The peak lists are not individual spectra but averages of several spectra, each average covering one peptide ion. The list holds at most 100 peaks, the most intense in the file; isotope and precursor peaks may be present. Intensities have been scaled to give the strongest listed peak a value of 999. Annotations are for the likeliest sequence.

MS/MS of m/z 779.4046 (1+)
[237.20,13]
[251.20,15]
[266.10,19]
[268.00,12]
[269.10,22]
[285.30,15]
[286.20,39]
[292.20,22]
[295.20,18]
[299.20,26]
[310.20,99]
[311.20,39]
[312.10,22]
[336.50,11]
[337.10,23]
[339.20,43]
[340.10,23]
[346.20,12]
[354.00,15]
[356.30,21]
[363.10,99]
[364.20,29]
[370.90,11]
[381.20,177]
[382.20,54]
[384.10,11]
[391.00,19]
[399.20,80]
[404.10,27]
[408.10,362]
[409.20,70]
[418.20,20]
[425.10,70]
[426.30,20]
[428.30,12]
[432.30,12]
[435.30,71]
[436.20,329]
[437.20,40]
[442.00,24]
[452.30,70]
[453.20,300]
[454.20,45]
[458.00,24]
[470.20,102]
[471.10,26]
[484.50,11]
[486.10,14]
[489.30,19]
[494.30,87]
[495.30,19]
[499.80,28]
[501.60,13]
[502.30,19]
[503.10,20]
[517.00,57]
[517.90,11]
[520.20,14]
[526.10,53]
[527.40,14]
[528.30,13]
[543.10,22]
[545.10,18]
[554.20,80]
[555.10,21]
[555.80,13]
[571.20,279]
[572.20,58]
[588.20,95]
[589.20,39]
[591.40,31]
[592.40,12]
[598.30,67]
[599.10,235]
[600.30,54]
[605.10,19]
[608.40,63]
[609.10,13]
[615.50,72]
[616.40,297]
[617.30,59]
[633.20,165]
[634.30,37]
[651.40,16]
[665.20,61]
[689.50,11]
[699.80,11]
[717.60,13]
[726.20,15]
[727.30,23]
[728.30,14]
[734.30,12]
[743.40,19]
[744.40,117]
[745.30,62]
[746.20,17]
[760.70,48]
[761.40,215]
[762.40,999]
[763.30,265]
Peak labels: 310.20 -> y_2+, 363.10 -> y_3-H2O+, 364.20 -> y_3-H2O+ isotope, 381.20 -> b_4-H2O+ or y_3+, 453.20 -> b_5-NH3+, 454.20 -> b_5-NH3+ isotope, 470.20 -> b_5+, 471.10 -> b_5+ isotope, 494.30 -> y_4+, 495.30 -> y_4+ isotope, 633.20 -> b_6+, 634.30 -> b_6+ isotope, 761.40 -> precursor-H2O+, 762.40 -> precursor-NH3+
First choice: NGNLAYK
Posterior probability: 99%
Formula: C34H54N10O11; Monoisotopic mass: 778.3974 Da; Backbone bonds with an ion: 3 of 6; Source protein: Aldehyde dehydrogenase B (aldB, P37685); Organism: Escherichia coli; Order not fixed by the main ion series: N1-N3, L4-A5

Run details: Sampled organism(s): Escherichia coli. Precursors were fragmented using CID. Fragment tolerance: 0.5 m/z.